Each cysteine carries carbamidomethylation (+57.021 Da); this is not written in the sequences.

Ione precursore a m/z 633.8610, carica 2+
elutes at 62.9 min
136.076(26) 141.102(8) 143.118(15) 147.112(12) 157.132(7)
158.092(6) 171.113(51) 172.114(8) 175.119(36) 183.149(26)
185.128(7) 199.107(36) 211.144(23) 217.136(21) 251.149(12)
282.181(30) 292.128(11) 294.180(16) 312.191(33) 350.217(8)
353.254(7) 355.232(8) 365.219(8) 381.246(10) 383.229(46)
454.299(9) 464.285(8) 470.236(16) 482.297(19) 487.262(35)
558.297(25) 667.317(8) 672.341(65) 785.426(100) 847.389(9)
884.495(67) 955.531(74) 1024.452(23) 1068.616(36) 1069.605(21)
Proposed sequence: TPLAVINAPASGR [almost certain, 99%]
Mods: none; Chemical formula: C55H95N17O17; Precursor mass error: -1.4 ppm; Matched intensity: 82%; Protein: Phosphoribosylformylglycinamidine synthase (purL, Q1LM77); Position in protein: 728-740; Species: Cupriavidus metallidurans; Precursor neutral mass: 1265.707 Da; Order not fixed by the main ion series: T1-P2, P9-G12
Assigned peaks: 157.132 = int LA-CO; 158.092 = y1-NH3; 171.113 = a2; 172.114 = a2 13C; 175.119 = y1; 183.149 = int PL-CO; 185.128 = int LA; 199.107 = b2; 211.144 = int PL; 282.181 = int PLA; 294.180 = b3-H2O; 312.191 = b3; 355.232 = a4; 365.219 = b4-H2O; 381.246 = int PLAV; 383.229 = b4; 454.299 = a5; 464.285 = b5-H2O; 470.236 = y5-NH3; 482.297 = b5; 487.262 = y5; 558.297 = y6; 672.341 = y7; 785.426 = y8; 884.495 = y9; 955.531 = y10; 1068.616 = y11

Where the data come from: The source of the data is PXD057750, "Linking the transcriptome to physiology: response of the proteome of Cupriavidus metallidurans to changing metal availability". The analysed material came from Cupriavidus metallidurans CH34. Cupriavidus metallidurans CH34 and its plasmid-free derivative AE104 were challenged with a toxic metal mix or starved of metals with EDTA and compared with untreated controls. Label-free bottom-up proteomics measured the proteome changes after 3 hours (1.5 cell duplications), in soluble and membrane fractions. Experimental condition: medium: Tris-buffered mineral salt medium with sodium gluconate. Digestion protease: trypsin. Spectra were acquired by HCD fragmentation; the instrument was Orbitrap Exploris 480.